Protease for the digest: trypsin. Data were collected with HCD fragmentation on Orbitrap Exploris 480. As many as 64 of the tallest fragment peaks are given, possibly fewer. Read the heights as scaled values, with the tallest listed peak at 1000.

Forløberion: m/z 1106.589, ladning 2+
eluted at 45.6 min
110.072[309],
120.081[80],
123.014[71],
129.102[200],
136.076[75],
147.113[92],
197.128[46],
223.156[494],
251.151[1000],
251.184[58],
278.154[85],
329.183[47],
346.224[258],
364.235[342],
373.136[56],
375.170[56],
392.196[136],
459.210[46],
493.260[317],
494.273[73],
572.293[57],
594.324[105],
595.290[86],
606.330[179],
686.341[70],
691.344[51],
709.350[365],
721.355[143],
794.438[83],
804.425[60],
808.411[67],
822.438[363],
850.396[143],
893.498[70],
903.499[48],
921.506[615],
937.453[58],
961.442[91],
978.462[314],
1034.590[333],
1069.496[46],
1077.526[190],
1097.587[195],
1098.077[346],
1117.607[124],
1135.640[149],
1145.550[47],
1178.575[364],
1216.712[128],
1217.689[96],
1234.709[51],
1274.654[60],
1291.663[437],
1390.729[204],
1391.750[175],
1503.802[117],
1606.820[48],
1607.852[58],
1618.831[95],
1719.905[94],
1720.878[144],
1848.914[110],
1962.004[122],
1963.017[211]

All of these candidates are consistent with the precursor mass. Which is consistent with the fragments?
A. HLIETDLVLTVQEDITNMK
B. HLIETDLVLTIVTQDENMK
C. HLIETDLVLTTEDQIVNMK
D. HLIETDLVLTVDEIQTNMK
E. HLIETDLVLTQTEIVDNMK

(A)
Number of matched b and y ions: 26 for A, 20 for B, 20 for C, 22 for D and 20 for E.

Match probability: 99%
Ions assigned: 110.072 -> imm. H | 129.102 -> y1-H2O | 147.113 -> y1 | 223.156 -> a2 | 251.151 -> b2 | 278.154 -> y2 | 329.183 -> TVQ internal | 346.224 -> b3-H2O | 364.235 -> b3 | 373.136 -> QED internal | 375.170 -> y3-NH3 | 392.196 -> y3 | 459.210 -> IETD internal | 594.324 -> b5 | 606.330 -> y5 | 691.344 -> b6-H2O | 709.350 -> b6 | 721.355 -> y6 | 794.438 -> a7 | 804.425 -> b7-H2O | 822.438 -> b7 | 850.396 -> y7 | 903.499 -> b8-H2O | 921.506 -> b8 | 961.442 -> y8-NH3 | 978.462 -> y8 | 1034.590 -> b9 | 1077.526 -> y9 | 1097.587 -> parent-H2O^2 | 1098.077 -> parent-NH3^2 | 1135.640 -> b10 | 1178.575 -> y10 | 1216.712 -> b11-H2O | 1234.709 -> b11 | 1291.663 -> y11 | 1390.729 -> y12 | 1503.802 -> y13 | 1606.820 -> b14 | 1618.831 -> y14 | 1719.905 -> b15 | 1848.914 -> y16 | 1962.004 -> y17 | 1963.017 -> y17 13C